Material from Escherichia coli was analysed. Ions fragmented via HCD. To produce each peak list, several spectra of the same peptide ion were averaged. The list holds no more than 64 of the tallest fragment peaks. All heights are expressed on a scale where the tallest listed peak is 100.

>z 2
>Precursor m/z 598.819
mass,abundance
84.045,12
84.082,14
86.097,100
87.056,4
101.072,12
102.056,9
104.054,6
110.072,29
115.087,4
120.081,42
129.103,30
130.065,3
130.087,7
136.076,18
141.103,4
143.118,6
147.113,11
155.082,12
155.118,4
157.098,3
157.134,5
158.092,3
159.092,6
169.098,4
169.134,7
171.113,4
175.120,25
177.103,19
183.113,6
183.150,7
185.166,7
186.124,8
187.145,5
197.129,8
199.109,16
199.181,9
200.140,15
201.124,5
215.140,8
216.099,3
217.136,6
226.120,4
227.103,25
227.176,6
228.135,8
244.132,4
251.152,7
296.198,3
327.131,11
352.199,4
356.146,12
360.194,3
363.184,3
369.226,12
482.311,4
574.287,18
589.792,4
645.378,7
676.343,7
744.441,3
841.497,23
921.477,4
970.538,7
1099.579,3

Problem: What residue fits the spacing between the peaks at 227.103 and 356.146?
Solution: The observed gap, 129.043, agrees with the residue mass of glutamate (E), 129.043.

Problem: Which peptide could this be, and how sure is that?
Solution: PEEPVYLPPR
Certainty: very high

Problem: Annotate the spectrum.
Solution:
imm L/I: 86.097
b2: 227.103
y1: 175.120
y7: 841.497
imm Y: 136.076
a2: 199.109
y3: 369.226
imm E-H2O: 84.045
b3: 356.146
imm E: 102.056
y8: 970.538
y5: 645.378
y4: 482.311
y3-NH3: 352.199
PVY internal: 360.194
y6: 744.441
y9: 1099.579
y1-NH3: 158.092

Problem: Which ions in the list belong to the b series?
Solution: b2 and b3.